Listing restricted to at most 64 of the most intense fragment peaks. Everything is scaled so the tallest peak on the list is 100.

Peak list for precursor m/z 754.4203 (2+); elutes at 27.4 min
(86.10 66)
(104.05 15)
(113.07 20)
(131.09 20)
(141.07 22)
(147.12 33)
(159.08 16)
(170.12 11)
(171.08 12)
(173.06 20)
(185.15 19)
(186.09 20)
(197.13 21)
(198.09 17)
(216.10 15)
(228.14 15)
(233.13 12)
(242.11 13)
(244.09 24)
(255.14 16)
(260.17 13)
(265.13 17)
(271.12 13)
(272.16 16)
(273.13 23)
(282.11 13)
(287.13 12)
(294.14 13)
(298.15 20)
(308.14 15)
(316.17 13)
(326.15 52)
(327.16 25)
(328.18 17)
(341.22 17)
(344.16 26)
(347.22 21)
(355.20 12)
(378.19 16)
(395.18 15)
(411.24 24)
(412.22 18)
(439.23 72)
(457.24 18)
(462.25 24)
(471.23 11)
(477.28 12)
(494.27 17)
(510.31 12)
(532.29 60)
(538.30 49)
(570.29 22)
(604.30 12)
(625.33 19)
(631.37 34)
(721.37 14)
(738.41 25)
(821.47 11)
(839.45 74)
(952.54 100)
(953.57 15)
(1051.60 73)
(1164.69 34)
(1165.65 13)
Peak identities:
147.12	y1
347.22	y3
462.25	y4
625.33	y5
738.41	y6
839.45	y7
952.54	y8
1051.60	y9
1164.69	y10
159.08	b2
216.10	b3
273.13	b4
344.16	b5
457.24	b6
721.37	y6-17
821.47	y7-18
411.24	y7-18^2
141.07	b2-18
198.09	b3-18
326.15	b5-18
439.23	b6-18
538.30	b7-18
131.09	a2
316.17	a5
186.09	internal GGA
341.22	internal GALV
86.10	L/I immonium
Top candidate: GTGGALVLTLYDSIK [0.99]
PTMs: none; Elemental formula: C68H114N16O22; Monoisotopic mass: 1506.8294 Da; Error: -2.2 ppm; Explained intensity: 58%; Measured neutral mass: 1506.826 Da; Residues whose order the peaks leave open: G1-T2, S13-I14

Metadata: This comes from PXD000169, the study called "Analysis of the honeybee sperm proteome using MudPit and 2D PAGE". The sample material stems from Apis mellifera. The sample: material: sperm; time: adult male, 2-3 weeks after emergence; method: MudPIT, strong cation exchange then C18, Agilent QTOF. The proteins underwent trypsin digestion.